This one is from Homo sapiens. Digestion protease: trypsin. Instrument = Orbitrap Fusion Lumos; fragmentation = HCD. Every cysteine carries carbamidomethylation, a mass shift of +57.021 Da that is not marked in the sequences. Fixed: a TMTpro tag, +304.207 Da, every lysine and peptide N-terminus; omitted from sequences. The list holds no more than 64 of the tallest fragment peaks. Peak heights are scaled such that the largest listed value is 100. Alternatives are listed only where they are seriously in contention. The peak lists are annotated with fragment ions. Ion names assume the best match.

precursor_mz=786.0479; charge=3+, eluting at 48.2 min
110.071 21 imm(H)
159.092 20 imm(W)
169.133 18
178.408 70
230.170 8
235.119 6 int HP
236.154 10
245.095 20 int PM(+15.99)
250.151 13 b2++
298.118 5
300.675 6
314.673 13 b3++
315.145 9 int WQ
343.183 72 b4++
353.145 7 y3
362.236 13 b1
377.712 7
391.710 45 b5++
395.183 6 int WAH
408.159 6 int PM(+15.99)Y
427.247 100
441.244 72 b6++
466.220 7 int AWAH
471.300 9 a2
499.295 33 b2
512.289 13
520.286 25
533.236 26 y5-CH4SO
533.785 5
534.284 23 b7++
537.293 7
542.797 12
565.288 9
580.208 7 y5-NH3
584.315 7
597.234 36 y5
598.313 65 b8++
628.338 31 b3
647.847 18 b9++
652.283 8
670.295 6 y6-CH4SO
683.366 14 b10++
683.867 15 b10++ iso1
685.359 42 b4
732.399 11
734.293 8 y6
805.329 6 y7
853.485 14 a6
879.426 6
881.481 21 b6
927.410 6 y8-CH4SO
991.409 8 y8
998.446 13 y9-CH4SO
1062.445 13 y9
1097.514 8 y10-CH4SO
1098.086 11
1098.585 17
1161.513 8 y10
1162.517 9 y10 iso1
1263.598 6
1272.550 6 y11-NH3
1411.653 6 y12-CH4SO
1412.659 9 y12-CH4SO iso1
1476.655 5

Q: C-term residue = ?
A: N, asparagine.

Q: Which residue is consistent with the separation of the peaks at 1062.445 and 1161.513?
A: The separation is 99.068, consistent with valine (V) at residue mass 99.068.

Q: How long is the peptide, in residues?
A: 18 residues in total.

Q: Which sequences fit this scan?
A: GHEGPVWQVAWAHPM(+15.99)YGN
Conf.: 98%

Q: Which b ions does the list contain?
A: b1, b2, b3, b4, b5, b6, b7, b8, b9 and b10.